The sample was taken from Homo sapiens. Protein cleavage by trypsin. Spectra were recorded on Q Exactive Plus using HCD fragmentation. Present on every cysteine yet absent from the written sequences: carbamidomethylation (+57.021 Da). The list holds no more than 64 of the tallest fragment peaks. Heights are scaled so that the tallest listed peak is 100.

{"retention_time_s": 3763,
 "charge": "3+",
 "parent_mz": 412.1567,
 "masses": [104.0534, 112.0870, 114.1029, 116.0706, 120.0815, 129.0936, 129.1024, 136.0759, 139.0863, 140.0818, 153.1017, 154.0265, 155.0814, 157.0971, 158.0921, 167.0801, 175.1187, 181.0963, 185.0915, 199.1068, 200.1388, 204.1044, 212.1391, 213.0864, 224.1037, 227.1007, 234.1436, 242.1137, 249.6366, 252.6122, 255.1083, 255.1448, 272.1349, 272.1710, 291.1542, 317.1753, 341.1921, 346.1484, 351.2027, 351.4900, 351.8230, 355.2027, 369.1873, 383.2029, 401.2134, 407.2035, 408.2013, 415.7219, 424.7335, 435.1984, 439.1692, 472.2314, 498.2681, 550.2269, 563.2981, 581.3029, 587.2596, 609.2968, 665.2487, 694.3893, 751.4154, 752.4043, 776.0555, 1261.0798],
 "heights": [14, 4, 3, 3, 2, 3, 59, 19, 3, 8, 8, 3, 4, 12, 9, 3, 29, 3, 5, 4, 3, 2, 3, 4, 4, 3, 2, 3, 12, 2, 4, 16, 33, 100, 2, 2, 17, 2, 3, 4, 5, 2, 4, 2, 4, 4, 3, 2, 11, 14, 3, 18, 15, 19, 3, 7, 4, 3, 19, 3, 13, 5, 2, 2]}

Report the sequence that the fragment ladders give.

Precursor record: m/z 412.1567 | charge 3+ | neutral mass 1233.448 Da.

y series, read from the C-terminus, starting from water plus a proton (19.018):
y1 175.1187: +156.1009 = R
y2 272.1710: +97.0523 = P
y3 439.1692: +166.9982 = S(+79.97)
From: last y ion; to: whole peptide (MH+); difference: 795.29 = residues not identified by this step

For the b series, read from the N-terminus and start from a proton (1.007):
b2 272.1349: +271.1276 = a gap consistent with D + R
b3 435.1984: +163.0635 = Y
b4 550.2269: +115.0285 = D
b5 665.2487: +115.0218 = D

Across the two ladders, b 665.2487 to the complement of y 439.1692: 131.04 = M

That gives [271.1276 Da]YDDMS(+79.97)PR; these steps do not settle the rest.

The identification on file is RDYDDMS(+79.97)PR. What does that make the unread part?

- RD: calculated 271.128, observed 271.1276
Total: 1233.449 Da calculated, 1233.448 Da from the precursor.

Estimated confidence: confident, 99%
Interpreted peaks:
175.1187 → y1
272.1710 → y2
439.1692 → y3
272.1349 → b2
435.1984 → b3
550.2269 → b4
665.2487 → b5
158.0921 → y1-NH3
255.1448 → y2-NH3
341.1921 → y3-H3PO4
472.2314 → y4-H3PO4
587.2596 → y5-H3PO4
255.1083 → b2-NH3
407.2035 → a3
104.0534 → M immonium
112.0870 → R-NH3 immonium
136.0759 → Y immonium